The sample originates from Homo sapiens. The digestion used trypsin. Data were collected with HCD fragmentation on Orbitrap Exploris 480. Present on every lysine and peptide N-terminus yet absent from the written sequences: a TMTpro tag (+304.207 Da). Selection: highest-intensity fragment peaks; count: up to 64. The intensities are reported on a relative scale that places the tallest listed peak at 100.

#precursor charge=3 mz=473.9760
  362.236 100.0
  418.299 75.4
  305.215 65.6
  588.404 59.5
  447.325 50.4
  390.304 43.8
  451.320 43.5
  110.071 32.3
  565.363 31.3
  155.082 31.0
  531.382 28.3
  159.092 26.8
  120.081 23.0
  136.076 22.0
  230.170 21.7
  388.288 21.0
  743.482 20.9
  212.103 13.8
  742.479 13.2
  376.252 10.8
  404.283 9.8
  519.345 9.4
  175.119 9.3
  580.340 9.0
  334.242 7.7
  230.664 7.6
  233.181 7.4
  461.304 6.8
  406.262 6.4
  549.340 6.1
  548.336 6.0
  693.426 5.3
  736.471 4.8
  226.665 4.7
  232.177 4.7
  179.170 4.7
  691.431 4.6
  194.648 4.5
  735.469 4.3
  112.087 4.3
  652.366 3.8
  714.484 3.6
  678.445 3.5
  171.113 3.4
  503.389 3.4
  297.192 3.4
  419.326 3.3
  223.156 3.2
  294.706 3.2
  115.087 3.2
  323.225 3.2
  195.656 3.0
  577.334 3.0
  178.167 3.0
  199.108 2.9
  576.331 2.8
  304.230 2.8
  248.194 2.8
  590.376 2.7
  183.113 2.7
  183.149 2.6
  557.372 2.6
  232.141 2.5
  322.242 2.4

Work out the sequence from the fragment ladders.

Precursor m/z = 473.9760, charge = 3+, neutral mass = 1418.906 Da.

y series, C-terminal residue first, counted from water plus a proton (19.018):
y1 451.320: +432.302 = K(+304.21)
y2 565.363: +114.043 = N
y3 678.445: +113.082 = L/I
y4 735.469: +57.024 = G
From the final y ion to the whole peptide (MH+): 684.44 = a gap, not read here

b-ion ladder, read starting at the N-terminus, from a single proton (1.007):
b1 418.299: +417.292 = L/I with the terminal +304.21
b2 531.382: +113.083 = L/I
b3 588.404: +57.022 = G
b5 742.479: +154.075 = a gap consistent with G + P
MH+ less water exceeds the last b ion by 659.42, corresponding to a gap, not read here

Joining the ladders at b 588.404 and y 735.469: 97.05 = P

The peptide assignment is ILGPGLNK, for which the calculated mass is 1418.911 Da. These steps cannot tell L from I.

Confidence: confident, 99%
Marked peaks: int GPG at 212.103; cleaved tag at 305.215; a1 at 390.304; b1 at 418.299; y1 at 451.320; a2 at 503.389; b2 at 531.382; y2-NH3 at 548.336; y2 at 565.363; b3 at 588.404; y3 at 678.445; a5 at 714.484; y4 at 735.469; b5 at 742.479